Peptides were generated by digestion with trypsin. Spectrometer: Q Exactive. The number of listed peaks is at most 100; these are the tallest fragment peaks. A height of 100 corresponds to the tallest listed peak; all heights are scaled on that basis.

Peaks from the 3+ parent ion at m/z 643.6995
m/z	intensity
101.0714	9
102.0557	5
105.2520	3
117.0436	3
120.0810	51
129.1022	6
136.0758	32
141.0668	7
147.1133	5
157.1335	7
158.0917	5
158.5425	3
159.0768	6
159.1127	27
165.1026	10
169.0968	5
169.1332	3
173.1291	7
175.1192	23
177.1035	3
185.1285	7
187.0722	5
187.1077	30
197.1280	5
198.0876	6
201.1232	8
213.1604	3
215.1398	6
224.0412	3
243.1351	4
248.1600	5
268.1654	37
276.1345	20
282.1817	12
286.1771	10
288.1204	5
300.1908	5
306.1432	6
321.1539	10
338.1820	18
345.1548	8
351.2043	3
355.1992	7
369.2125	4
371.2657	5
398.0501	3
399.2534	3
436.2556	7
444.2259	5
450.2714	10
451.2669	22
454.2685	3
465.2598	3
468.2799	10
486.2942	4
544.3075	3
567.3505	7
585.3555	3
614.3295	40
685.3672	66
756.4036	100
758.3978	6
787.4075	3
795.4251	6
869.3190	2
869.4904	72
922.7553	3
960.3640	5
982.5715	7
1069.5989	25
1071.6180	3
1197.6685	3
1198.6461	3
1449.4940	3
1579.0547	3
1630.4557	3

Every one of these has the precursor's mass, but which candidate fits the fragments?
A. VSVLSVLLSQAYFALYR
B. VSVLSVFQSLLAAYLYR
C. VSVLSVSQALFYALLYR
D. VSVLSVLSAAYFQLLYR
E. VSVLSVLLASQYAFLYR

B: VSVLSVFQSLLAAYLYR. Matching b and y ions: 8 for A, 14 for B, 8 for C, 8 for D and 8 for E.

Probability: 99%
Assigned peaks:
175.1192 → y1
338.1820 → y2
451.2669 → y3
614.3295 → y4
685.3672 → y5
756.4036 → y6
869.4904 → y7
982.5715 → y8
1069.5989 → y9
1197.6685 → y10
187.1077 → b2
286.1771 → b3
486.2942 → b5
585.3555 → b6
158.0917 → y1-17
321.1539 → y2-17
169.0968 → b2-18
268.1654 → b3-18
468.2799 → b5-18
567.3505 → b6-18
159.1127 → a2
157.1335 → LA-28 internal
173.1291 → LS-28 internal
185.1285 → LA internal
201.1232 → LS internal
213.1604 → VL internal
276.1345 → FQ internal
282.1817 → SVL-18 internal
300.1908 → SVL internal
306.1432 → AAY internal
101.0714 → imm Q
120.0810 → imm F
136.0758 → imm Y